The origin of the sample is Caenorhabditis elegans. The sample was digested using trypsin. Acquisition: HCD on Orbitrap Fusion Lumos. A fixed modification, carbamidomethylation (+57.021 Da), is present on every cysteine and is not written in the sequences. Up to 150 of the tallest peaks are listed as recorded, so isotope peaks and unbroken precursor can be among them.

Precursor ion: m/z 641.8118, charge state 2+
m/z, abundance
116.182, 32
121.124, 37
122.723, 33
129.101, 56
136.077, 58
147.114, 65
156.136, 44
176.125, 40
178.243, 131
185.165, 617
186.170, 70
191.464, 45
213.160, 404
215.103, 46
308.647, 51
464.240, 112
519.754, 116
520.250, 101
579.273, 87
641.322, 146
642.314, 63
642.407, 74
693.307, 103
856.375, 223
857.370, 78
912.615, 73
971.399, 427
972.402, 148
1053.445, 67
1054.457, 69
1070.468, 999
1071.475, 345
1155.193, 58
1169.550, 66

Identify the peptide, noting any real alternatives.
IVVDYNDSETK (high)

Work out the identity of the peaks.
1070.468 (y9), 185.165 (a2), 971.399 (y8), 213.160 (b2), 1071.475 (y9 M+1), 856.375 (y7), 972.402 (y8 M+1), 464.240 (y4), 693.307 (y6), 579.273 (y5), 186.170 (a2 M+1), 1054.457 (y9-NH3 M+1), 1053.445 (y9-NH3), 1169.550 (y10), 147.114 (y1), 136.077 (Imm-Y), 129.101 (y1-H2O), 215.103 (internal VD)

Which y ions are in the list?
y1, y4, y5, y6, y7, y8, y9 and y10.

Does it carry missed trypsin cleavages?
It has none.

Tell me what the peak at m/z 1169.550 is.
m/z 1169.550 represents y10, namely the last 10 residues (VVDYNDSETK), charge 1+.

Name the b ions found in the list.
b2.